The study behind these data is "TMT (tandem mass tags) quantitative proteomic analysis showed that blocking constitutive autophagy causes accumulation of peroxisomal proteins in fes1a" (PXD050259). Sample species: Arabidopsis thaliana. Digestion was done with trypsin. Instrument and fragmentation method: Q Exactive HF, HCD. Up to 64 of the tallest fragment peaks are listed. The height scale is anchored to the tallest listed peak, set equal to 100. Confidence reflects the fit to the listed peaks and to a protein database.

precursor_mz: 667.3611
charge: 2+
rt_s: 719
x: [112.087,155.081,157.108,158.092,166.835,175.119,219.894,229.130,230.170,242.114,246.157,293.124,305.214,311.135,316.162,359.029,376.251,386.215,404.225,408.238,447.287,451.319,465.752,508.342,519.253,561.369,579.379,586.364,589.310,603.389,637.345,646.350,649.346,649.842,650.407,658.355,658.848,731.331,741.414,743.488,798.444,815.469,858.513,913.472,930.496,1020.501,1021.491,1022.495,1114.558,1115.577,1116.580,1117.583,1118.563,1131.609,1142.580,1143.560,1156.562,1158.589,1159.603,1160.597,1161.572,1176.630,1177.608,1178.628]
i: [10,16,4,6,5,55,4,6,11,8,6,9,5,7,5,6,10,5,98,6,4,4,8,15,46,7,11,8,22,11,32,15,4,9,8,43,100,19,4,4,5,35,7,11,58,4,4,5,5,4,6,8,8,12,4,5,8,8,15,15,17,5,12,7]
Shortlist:
1. [+304.2071]-AARPDDASAR 99%
Modified residues: a TMTpro tag on the N-terminus
Molecular formula: C48[13C]7H93N17[15N]2O19
Share of listed intensity explained: 66%
Cleavages seen: 7 of 9
Observed mass: 1332.708 Da
Identified fragments: y1 (175.119); y2 (246.157); y4 (404.225); y5 (519.253); y7 (731.331); b1 (376.251); b2 (447.287); b3 (603.389); b5 (815.469); b5^2+ (408.238); b6 (930.496); b6^2+ (465.752); b9 (1159.603); y1-H2O (157.108); y1-NH3 (158.092); y2-NH3 (229.130); y3-NH3 (316.162); y4-H2O (386.215); b3-NH3 (586.364); b5-NH3 (798.444); b6-NH3 (913.472); b9-NH3 (1142.580); a9 (1131.609); parent-H2O^2+ (658.355); parent-NH3^2+ (658.848); immonium R-NH3 (112.087); cleaved tag (305.214); b9 13C (1160.597)